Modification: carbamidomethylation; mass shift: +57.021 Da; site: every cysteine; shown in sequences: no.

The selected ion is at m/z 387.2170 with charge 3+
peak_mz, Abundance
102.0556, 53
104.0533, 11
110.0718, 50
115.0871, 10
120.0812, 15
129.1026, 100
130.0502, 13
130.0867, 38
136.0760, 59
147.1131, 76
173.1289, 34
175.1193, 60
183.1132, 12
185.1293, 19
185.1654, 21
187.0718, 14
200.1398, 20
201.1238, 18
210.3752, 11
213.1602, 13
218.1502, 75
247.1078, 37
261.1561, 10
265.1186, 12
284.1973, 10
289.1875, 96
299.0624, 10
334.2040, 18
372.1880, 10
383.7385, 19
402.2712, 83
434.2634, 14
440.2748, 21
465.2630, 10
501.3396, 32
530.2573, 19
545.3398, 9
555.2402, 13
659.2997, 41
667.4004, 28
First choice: NKETGEVLAAK
How sure: 99%
Close rivals: none found
Modified residues: none; Chemical formula: C49H86N14O18; Error: +4.1 ppm; Share of listed intensity explained: 61%; Protein match: Titin-like isoform X3 (LOC116288075, A0A6P8HDK5); Observed mass: 1158.629 Da
Labelled peaks:
mz,ion
102.0556,imm. E
129.1026,y1-H2O
130.0867,y1-NH3
147.1131,y1
185.1293,int. LA
185.1654,int. VL-CO
187.0718,int. GE
200.1398,y2-H2O
201.1238,y2-NH3
213.1602,int. VL
218.1502,y2
284.1973,int. VLA
289.1875,y3
372.1880,b3
402.2712,y4
501.3396,y5
530.2573,b5
659.2997,b6

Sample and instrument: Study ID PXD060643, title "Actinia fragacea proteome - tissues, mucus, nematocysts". The material is from Actinia fragacea. Sample details: extract: SDT buffer protein extract, trypsin digest. Digestion was done with trypsin. Acquisition: HCD on Q Exactive HF.